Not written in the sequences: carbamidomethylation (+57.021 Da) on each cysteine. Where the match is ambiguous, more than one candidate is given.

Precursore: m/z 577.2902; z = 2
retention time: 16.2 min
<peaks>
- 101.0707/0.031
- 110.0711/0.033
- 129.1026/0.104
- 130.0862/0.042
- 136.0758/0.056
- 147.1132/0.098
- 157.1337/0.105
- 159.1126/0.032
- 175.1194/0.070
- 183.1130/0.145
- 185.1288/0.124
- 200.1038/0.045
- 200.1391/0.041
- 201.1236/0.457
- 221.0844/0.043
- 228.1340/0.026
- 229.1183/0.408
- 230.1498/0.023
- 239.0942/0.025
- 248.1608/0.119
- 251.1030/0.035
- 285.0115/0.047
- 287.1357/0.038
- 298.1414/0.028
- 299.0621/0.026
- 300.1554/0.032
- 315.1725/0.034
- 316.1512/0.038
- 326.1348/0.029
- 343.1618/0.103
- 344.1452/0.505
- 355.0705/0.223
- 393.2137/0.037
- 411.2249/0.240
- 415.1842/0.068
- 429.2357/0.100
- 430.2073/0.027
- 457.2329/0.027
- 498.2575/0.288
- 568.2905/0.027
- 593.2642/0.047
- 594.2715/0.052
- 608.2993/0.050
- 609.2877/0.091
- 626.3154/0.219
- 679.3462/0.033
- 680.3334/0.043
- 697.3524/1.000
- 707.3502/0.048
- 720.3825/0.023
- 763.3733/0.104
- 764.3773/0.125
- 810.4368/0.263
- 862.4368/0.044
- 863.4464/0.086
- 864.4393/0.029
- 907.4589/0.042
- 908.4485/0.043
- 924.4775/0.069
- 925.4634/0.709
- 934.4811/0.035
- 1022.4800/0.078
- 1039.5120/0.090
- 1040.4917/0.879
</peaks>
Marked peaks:
mz,ion
1040.4917,y9
925.4634,y8
344.1452,b3
201.1236,a2
229.1183,b2
810.4368,y7
129.1026,y1-H2O
147.1132,y1
1022.4800,y9-H2O
130.0862,y1-NH3
907.4589,y8-H2O
316.1512,a3
326.1348,b3-H2O
568.2905,precursor-H2O²⁺
Peptide call: LDDSKEATFK, strong, 85%
PTMs: none
Formula: C50H80N12O19
Precursor mass error: -0.4 ppm
Bond coverage: 4 of 9
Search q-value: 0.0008
Neutral mass: 1152.566 Da
Order not fixed by the main ion series: S4-F9
Likely also present: IDNIAQSYTK, charge 2, m/z 576.80; its peaks: y2 248.1608, b3 343.1618, y3 411.2249, y4 498.2575, y5 626.3154, y6 697.3524, y8 924.4775, y9 1039.5120

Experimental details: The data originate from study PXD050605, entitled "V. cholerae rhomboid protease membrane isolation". The biological source of the sample is Vibrio cholerae O1 biovar El Tor str. N16961. Recorded for this sample: strain: N16961; material: membrane fraction; fraction: gel band 10. The digest was prepared with trypsin. Instrument for these spectra: Orbitrap Fusion Lumos.